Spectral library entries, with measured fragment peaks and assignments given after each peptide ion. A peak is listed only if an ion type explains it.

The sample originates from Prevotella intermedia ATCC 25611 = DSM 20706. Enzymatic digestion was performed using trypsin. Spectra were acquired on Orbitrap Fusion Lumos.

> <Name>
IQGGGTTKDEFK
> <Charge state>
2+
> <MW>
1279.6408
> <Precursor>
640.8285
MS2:
129.102; 324 y1-H2O / 147.113; 174 y1 / 225.124; 200 b2-NH3 /
242.150; 274 b2 / 294.182; 179 y2 / 299.172; 93 b3 /
520.255; 190 y10^2 / 538.251; 287 y4 / 575.282; 245 y11-H2O^2 /
575.776; 496 y11-NH3^2 / 584.287; 135 y11^2 / 584.788; 155 y11^2 isotope /
858.436; 228 b9 / 1039.505; 999 y10 / 1167.566; 111 y11
Confidence: 99%

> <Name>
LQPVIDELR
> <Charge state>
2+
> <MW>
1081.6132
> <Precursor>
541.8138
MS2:
86.096; 367 imm. L/I / 169.134; 114 internal PV-CO / 175.120; 34 y1 /
197.129; 135 internal PV / 214.155; 24 a2 / 225.124; 131 b2-NH3 /
242.150; 226 b2 / 288.204; 56 y2 / 310.214; 21 internal PVI /
417.246; 60 y3 / 421.243; 218 y7^2 / 425.241; 15 internal PVID /
476.268; 31 y8-H2O^2 / 532.273; 66 y4 / 554.283; 20 internal PVIDE /
645.357; 198 y5 / 667.370; 11 internal PVIDEL / 744.425; 86 y6 /
824.455; 21 y7-NH3 / 841.477; 999 y7 / 952.510; 23 y8-NH3
Confidence: 99%